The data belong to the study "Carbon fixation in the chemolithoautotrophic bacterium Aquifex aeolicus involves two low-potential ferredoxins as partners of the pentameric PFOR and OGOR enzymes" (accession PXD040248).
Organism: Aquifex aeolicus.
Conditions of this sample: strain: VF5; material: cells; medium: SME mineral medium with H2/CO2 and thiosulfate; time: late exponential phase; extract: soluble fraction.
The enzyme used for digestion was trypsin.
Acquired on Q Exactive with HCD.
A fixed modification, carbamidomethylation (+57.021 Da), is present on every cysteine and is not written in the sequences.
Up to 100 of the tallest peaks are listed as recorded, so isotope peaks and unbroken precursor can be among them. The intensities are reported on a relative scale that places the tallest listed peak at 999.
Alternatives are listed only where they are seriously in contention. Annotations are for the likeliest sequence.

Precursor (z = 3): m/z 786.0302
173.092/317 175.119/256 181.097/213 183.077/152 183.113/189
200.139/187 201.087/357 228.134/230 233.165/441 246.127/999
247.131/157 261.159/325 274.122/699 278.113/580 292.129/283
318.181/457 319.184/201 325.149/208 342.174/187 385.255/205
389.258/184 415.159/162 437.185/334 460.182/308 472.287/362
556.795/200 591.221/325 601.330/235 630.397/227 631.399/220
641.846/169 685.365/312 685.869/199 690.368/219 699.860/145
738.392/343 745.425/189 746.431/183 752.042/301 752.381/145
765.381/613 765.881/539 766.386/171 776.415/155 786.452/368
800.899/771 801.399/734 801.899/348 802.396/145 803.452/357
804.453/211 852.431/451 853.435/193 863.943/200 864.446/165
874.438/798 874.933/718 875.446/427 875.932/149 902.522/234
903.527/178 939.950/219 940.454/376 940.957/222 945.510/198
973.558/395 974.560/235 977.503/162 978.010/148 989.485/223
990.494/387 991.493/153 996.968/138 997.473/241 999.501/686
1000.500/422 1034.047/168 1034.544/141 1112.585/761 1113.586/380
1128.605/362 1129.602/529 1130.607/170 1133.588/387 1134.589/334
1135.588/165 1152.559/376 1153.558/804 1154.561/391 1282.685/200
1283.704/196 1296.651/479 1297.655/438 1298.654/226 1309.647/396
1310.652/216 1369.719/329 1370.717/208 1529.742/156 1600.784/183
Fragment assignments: y1 +R at 175.119; y3 +PL at 385.255; y4 +S at 472.287; y5 +E at 601.330; y6 +H at 738.392; y7 +N at 852.431; y8 +F at 999.501; y9 +L at 1112.585; y9^2+ at 556.795; y11 +GI at 1282.685; y11^2+ at 641.846; y12 +S at 1369.719; y12^2+ at 685.365; y13 +C at 1529.742; y13^2+ at 765.381; y14 +A at 1600.784; y14^2+ at 800.899; y15^2+ +F at 874.438; y16^2+ +M at 939.950; y17^2+ +N at 996.968; b2 +EA at 201.087; y4-17^2+ at 228.134; b2-18 at 183.077; b4-18 at 460.182; b5-18 at 591.221; a2 at 173.092; y12^2+ isotope at 685.869; y13^2+ isotope at 765.881; y13^2+ 2nd isotope at 766.386; y14^2+ isotope at 801.399; y14^2+ 2nd isotope at 801.899; y14^2+ 3rd isotope at 802.396; y7 isotope at 853.435; y15^2+ isotope at 874.933; y16^2+ isotope at 940.454; y16^2+ 2nd isotope at 940.957; y17^2+ isotope at 997.473; y8 isotope at 1000.500; y9 isotope at 1113.586; y12 isotope at 1370.717
Best hit: EAYNMFACSGILFNHESPLR [near certain, 99%]
PTMs: only the fixed ones
Elemental formula: C104H154N28O31S2
Monoisotopic mass: 2355.0776 Da
Share of listed intensity explained: 44%
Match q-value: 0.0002
Protein: GDP-mannose 4,6-dehydratase (rfbD, O67175)
Organism: Aquifex aeolicus
Neutral mass: 2355.069 Da
Order not fixed by the main ion series: E1-A2, G10-I11, P18-L19